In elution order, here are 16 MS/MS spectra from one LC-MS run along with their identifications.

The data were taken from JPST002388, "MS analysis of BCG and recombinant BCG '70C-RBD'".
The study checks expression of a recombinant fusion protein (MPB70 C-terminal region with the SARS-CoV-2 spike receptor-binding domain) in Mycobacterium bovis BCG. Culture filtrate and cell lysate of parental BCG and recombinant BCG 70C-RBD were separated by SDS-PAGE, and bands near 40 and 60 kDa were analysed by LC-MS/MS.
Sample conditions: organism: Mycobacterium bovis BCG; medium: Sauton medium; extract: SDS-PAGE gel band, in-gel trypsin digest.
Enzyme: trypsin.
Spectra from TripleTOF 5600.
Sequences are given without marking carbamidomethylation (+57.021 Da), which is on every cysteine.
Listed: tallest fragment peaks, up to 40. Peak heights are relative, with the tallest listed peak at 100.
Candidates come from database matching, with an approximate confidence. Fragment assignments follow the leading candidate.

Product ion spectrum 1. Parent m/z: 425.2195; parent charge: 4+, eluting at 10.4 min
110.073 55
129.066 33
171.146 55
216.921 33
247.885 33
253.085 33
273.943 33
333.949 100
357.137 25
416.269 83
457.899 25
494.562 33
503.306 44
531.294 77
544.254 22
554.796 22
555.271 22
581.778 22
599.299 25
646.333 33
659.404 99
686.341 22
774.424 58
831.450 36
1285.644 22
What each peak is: 416.269 [y3] | 531.294 [y4] | 659.404 [y5] | 774.424 [y6] | 599.299 [y10^2+] | 686.341 [y12^2+] | 457.899 [y12^3+] | 554.796 [y9-H2O^2+] | 555.271 [b6-NH3] | 110.073 [Imm-H]
Peptide call: VVQSSAQSHDKDLQR
Confidence: 0.90
Could also be: -
Theoretical neutral mass: 1696.8493 Da; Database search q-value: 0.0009

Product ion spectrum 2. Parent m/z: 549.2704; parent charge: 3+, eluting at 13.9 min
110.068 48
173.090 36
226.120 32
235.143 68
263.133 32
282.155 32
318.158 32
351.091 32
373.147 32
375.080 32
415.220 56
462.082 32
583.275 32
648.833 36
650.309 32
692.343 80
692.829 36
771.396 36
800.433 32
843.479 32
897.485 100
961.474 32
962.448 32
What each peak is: 282.155 [y5^2+] | 961.474 [y9] | 648.833 [y12^2+] | 692.343 [y13^2+] | 897.485 [y9-CH4SO] | 235.143 [a2] | 110.068 [Imm-H]
Peptide call: VYSPTHPEATAM[+15.9949]AVR
Confidence: 0.90
Could also be: -
Theoretical neutral mass: 1644.7930 Da; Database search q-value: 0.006

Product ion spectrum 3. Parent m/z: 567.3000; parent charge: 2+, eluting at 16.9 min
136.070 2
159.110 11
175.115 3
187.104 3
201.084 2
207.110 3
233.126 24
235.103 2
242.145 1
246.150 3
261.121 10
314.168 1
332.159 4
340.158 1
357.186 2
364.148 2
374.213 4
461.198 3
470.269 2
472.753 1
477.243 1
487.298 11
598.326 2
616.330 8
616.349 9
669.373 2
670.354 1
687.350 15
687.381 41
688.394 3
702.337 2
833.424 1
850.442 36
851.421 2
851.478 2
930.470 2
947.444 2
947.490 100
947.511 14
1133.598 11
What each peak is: 374.213 [y3] | 487.298 [y4] | 616.349 [y5] | 687.381 [y6] | 850.442 [y7] | 947.490 [y8] | 357.186 [y3-NH3] | 470.269 [y4-NH3] | 598.326 [y5-H2O] | 669.373 [y6-H2O] | 670.354 [y6-NH3] | 833.424 [y7-NH3] | 930.470 [y8-NH3] | 159.110 [a2] | 1133.598 [precursor] | 261.121 [internal-PY] | 332.159 [internal-PYA] | 364.148 [internal-YAE]
Peptide call: SVPYAELQAR
Confidence: 0.99
Could also be: -
Theoretical neutral mass: 1132.5877 Da; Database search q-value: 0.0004

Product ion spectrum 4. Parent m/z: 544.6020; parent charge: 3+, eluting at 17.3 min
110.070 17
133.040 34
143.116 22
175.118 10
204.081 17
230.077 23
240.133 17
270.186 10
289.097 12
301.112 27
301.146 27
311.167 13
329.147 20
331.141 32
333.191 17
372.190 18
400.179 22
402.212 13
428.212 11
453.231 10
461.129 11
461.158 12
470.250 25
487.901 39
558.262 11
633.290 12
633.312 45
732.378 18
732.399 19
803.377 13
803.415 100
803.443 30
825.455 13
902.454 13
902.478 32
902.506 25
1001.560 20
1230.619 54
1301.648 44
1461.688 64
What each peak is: 175.118 [y1] | 333.191 [y3] | 470.250 [y4] | 633.312 [y5] | 732.378 [y6] | 803.415 [y7] | 402.212 [y7^2+] | 902.478 [y8] | 1001.560 [y9] | 1230.619 [y12] | 1301.648 [y13] | 1461.688 [y14] | 487.901 [y14^3+] | 331.141 [b3] | 143.116 [a2] | 230.077 [internal-GGD] | 289.097 [internal-CAG] | 301.112 [internal-AGGD] | 329.147 [internal-GGDV] | 110.070 [Imm-H]
Peptide call: GLCAGGDVVAVYHSAR
Confidence: 0.99
Could also be: -
Theoretical neutral mass: 1630.7886 Da; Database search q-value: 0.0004

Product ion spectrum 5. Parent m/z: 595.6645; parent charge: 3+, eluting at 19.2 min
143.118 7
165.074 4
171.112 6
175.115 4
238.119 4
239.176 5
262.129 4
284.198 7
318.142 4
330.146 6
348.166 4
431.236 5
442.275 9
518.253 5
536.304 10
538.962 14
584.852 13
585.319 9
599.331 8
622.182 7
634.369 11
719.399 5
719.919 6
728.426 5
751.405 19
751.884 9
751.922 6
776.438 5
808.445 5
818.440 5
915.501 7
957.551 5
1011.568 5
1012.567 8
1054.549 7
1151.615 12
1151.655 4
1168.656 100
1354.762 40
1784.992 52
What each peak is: 442.275 [y4] | 536.304 [y10^2+] | 1168.656 [y11] | 634.369 [y12^2+] | 1354.762 [y13] | 751.405 [y14^2+] | 538.962 [y15^3+] | 171.112 [b2] | 284.198 [b3] | 431.236 [b4] | 728.426 [y6-NH3] | 1151.615 [y11-NH3] | 719.399 [y14-CH4SO^2+] | 599.331 [b6-H2O] | 143.118 [a2] | 1784.992 [precursor]
Peptide call: AVIM[+15.9949]SVPPSAAFRPLGR
Confidence: 0.90
Could also be: -
Theoretical neutral mass: 1783.9767 Da; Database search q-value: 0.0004

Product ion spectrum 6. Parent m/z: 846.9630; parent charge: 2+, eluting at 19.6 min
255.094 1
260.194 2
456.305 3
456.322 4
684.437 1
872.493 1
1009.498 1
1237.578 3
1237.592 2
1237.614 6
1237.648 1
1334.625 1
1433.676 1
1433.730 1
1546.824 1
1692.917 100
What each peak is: 260.194 [y2] | 456.322 [y4] | 684.437 [y6] | 1009.498 [b9] | 1237.614 [b11] | 1433.730 [b13] | 1546.824 [b14] | 255.094 [b2-H2O]
Peptide call: [+42.0106]-TEPTVARPDIDPVLK
Confidence: 0.90
Could also be: -
Theoretical neutral mass: 1691.9094 Da; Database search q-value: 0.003

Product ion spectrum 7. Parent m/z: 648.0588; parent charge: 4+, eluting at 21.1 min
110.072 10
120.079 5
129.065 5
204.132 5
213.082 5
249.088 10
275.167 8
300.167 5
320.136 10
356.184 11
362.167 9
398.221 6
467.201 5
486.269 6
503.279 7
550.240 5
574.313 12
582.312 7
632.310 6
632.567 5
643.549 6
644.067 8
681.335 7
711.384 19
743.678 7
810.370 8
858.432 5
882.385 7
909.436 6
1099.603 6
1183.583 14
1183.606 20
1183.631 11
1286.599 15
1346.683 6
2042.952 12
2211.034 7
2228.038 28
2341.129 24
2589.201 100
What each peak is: 204.132 [y2] | 275.167 [y3] | 503.279 [y5] | 574.313 [y6] | 711.384 [y7] | 356.184 [y7^2+] | 858.432 [y8] | 486.269 [y9^2+] | 1183.606 [y11] | 1346.683 [y12] | 681.335 [y19^3+] | 2228.038 [y20] | 2341.129 [y21] | 249.088 [b2] | 362.167 [b3] | 2211.034 [y20-NH3] | 643.549 [precursor-H2O^4+] | 2589.201 [precursor] | 129.065 [internal-AG] | 300.167 [internal-IW] | 110.072 [Imm-H] | 120.079 [Imm-F]
Peptide call: M[+15.9949]TIWGNHSATQYPDLFHAEVAGK
Confidence: 0.99
Could also be: -
Theoretical neutral mass: 2588.2118 Da; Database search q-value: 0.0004

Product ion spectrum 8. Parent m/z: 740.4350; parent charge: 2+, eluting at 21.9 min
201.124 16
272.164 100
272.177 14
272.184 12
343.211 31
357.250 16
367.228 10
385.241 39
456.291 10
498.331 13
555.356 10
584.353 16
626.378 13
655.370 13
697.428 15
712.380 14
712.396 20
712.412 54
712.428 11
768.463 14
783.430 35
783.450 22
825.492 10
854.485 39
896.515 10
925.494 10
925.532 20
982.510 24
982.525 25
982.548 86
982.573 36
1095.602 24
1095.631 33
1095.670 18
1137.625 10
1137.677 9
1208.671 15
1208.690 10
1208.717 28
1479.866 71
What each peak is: 343.211 [y3] | 456.291 [y4] | 584.353 [y5] | 712.412 [y7] | 783.450 [y8] | 854.485 [y9] | 925.532 [y10] | 982.548 [y11] | 1095.631 [y12] | 1208.717 [y13] | 201.124 [b2] | 272.164 [b3] | 385.241 [b4] | 498.331 [b5] | 555.356 [b6] | 626.378 [b7] | 697.428 [b8] | 768.463 [b9] | 825.492 [b10] | 896.515 [b11] | 1137.677 [b13] | 1208.690 [b14] | 367.228 [b4-H2O] | 357.250 [a4] | 1479.866 [precursor]
Peptide call: SLAIIGAAAGAQLAPR
Confidence: 0.99
Could also be: -
Theoretical neutral mass: 1478.8569 Da; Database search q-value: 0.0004

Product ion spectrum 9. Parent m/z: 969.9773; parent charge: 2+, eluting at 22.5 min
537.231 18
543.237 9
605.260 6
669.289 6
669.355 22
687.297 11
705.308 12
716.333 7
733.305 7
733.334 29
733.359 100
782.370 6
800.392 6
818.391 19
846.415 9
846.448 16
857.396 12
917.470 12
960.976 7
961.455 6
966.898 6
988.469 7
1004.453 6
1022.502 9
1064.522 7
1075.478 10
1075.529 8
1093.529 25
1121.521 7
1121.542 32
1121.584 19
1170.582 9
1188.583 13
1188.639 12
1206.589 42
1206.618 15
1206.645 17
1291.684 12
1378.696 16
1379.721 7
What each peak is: 537.231 [y4] | 733.359 [y6] | 846.448 [y7] | 917.470 [y8] | 1121.584 [y10] | 1291.684 [y12] | 1378.696 [y13] | 705.308 [b8] | 818.391 [b9] | 1093.529 [b12] | 1206.589 [b13] | 669.355 [y6-CH4SO] | 716.333 [y6-NH3] | 543.237 [b6-H2O] | 687.297 [b8-H2O] | 800.392 [b9-H2O] | 857.396 [b10-H2O] | 1004.453 [b11-H2O] | 1188.583 [b13-H2O] | 960.976 [precursor-H2O^2+] | 961.455 [precursor-NH3^2+]
Peptide call: SLSDSASGLGFAIPVNEM[+15.9949]K
Confidence: 0.90
Could also be: -
Theoretical neutral mass: 1937.9404 Da; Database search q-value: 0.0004

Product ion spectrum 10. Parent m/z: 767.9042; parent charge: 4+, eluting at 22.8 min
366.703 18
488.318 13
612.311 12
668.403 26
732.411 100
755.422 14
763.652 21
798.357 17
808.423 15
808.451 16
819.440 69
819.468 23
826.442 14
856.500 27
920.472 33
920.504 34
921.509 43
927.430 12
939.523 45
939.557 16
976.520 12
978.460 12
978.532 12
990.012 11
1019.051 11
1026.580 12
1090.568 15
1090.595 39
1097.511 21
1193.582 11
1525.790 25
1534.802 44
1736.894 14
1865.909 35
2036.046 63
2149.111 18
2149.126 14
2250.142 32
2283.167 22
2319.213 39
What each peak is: 488.318 [y4] | 732.411 [y6] | 366.703 [y6^2+] | 819.440 [y7] | 920.472 [y8] | 1090.595 [y10] | 612.311 [b5] | 826.442 [b7] | 939.523 [b8] | 1736.894 [b15] | 1865.909 [b16] | 990.012 [b17^2+] | 2036.046 [b18] | 2149.126 [b19] | 2250.142 [b20] | 808.451 [b7-H2O] | 921.509 [b8-H2O] | 2319.213 [b21-H2O] | 763.652 [precursor-NH3^4+] | 1534.802 [precursor^2+]
Peptide call: M[+15.9949]LLHTITIPDKEEAQELGLTSPM[+15.9949]SLLR
Confidence: 0.90
Could also be: -
Theoretical neutral mass: 3067.5934 Da; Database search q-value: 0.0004

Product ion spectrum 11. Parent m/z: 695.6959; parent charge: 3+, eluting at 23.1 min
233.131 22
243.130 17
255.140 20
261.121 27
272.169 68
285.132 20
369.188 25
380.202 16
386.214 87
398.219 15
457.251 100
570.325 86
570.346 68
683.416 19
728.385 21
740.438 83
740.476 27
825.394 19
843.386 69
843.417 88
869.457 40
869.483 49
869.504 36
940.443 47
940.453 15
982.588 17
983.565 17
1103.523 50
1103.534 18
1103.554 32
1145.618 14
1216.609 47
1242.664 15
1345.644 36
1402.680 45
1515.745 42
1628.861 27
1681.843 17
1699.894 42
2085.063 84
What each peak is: 272.169 [y2] | 386.214 [y3] | 457.251 [y4] | 570.346 [y5] | 683.416 [y6] | 740.438 [y7] | 869.483 [y8] | 1145.618 [y10] | 1242.664 [y11] | 285.132 [b2] | 398.219 [b3] | 728.385 [b7] | 843.386 [b8] | 940.453 [b9] | 1103.523 [b10] | 1216.609 [b11] | 1345.644 [b12] | 1402.680 [b13] | 1515.745 [b14] | 1628.861 [b15] | 1699.894 [b16] | 255.140 [y2-NH3] | 369.188 [y3-NH3] | 380.202 [b3-H2O] | 825.394 [b8-H2O] | 1681.843 [b16-H2O] | 2085.063 [precursor] | 261.121 [internal-PY]
Peptide call: HFITASADPYLEGLLANPR
Confidence: 0.99
Could also be: -
Theoretical neutral mass: 2084.0691 Da; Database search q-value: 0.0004

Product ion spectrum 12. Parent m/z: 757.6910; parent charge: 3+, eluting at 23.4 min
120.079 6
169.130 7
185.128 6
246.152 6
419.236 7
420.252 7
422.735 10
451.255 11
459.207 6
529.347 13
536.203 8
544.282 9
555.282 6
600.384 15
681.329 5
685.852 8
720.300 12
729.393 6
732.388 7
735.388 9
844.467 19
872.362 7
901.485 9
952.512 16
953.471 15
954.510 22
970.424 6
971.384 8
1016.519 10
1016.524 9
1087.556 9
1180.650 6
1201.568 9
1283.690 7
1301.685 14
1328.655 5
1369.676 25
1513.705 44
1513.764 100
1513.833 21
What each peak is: 246.152 [y2] | 529.347 [y5] | 600.384 [y6] | 844.467 [y8] | 422.735 [y8^2+] | 901.485 [y9] | 451.255 [y9^2+] | 1016.519 [y10] | 1087.556 [y11] | 544.282 [y11^2+] | 1301.685 [y13] | 729.393 [y15^2+] | 536.203 [b5] | 1283.690 [y13-H2O] | 120.079 [Imm-F]
Peptide call: DSFGEDYGVTIADGPM[+15.9949]AGLLAR
Confidence: 0.90
Could also be: -
Theoretical neutral mass: 2270.0525 Da; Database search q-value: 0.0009

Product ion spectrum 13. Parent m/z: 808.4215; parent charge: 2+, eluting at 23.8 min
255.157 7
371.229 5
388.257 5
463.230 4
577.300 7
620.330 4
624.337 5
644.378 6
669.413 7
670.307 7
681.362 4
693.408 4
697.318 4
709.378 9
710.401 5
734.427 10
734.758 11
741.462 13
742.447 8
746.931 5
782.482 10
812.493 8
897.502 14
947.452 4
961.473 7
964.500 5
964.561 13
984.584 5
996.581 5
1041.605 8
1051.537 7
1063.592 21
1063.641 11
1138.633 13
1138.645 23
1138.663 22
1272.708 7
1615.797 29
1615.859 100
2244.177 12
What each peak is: 669.413 [y6] | 782.482 [y7] | 897.502 [y8] | 996.581 [y9] | 1272.708 [y11] | 947.452 [b8]
Peptide call: M[+15.9949]PVFEVDLPVNIAR
Confidence: 0.90
Could also be: -
Theoretical neutral mass: 1614.8440 Da; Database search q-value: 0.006

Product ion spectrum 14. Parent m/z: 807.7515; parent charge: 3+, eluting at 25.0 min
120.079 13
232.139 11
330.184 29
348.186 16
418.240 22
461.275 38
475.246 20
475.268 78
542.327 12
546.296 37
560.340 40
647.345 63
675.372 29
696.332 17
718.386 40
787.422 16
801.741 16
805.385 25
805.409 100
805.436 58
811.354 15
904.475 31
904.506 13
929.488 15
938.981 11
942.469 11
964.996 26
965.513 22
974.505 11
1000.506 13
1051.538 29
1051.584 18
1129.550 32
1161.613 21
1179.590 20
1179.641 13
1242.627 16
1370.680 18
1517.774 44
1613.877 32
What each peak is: 232.139 [y2] | 418.240 [y4] | 475.268 [y5] | 546.296 [y6] | 647.345 [y7] | 718.386 [y8] | 805.409 [y9] | 904.475 [y10] | 1051.538 [y11] | 1179.590 [y12] | 1161.613 [y22^2+] | 348.186 [b3] | 461.275 [b4] | 560.340 [b5] | 675.372 [b6] | 1000.506 [b9] | 1129.550 [b10] | 1242.627 [b11] | 1370.680 [b12] | 1517.774 [b13] | 330.184 [b3-H2O] | 542.327 [b5-H2O] | 801.741 [precursor-H2O^3+] | 696.332 [internal-PNNEIQ] | 120.079 [Imm-F]
Peptide call: VTFIVDPNNEIQFVSATAGSVGR
Confidence: 0.99
Could also be: -
Theoretical neutral mass: 2420.2336 Da; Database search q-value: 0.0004

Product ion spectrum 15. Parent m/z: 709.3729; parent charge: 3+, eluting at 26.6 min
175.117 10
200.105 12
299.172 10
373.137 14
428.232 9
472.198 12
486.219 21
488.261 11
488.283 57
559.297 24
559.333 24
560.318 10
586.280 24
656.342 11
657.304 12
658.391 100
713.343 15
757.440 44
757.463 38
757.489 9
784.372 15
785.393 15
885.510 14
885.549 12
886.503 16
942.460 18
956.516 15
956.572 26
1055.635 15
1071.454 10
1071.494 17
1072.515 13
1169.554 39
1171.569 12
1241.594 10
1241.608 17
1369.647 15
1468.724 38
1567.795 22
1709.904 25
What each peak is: 175.117 [y1] | 488.283 [y4] | 658.391 [y6] | 757.463 [y7] | 885.510 [y8] | 1055.635 [y10] | 486.219 [b4] | 713.343 [b6] | 784.372 [b7] | 942.460 [b9] | 1071.494 [b10] | 1241.594 [b12] | 1369.647 [b13] | 1468.724 [b14] | 1567.795 [b15] | 1709.904 [b17] | 299.172 [internal-VQA] | 373.137 [internal-DEQ]
Peptide call: IDEQVQASAEVAQVVAALER
Confidence: 0.99
Could also be: -
Theoretical neutral mass: 2125.1015 Da; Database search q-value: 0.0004

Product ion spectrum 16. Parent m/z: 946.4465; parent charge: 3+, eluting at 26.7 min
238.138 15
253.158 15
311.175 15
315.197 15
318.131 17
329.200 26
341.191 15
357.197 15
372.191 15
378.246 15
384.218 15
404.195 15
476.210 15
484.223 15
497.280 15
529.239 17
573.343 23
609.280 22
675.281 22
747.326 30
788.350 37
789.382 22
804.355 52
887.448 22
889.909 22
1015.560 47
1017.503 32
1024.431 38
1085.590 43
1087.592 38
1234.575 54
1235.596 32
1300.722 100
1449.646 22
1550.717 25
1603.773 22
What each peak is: 476.210 [y4] | 747.326 [y7] | 804.355 [y8] | 1024.431 [y10] | 1234.575 [y12] | 1449.646 [y14] | 1550.717 [y15] | 889.909 [y17^2+] | 318.131 [b3] | 887.448 [b8] | 1603.773 [b15] | 609.280 [y12-NH3^2+]
Peptide call: TDTLVDELTADITNTPLGYGGVDGDER
Confidence: 0.90
Could also be: -
Theoretical neutral mass: 2836.3250 Da; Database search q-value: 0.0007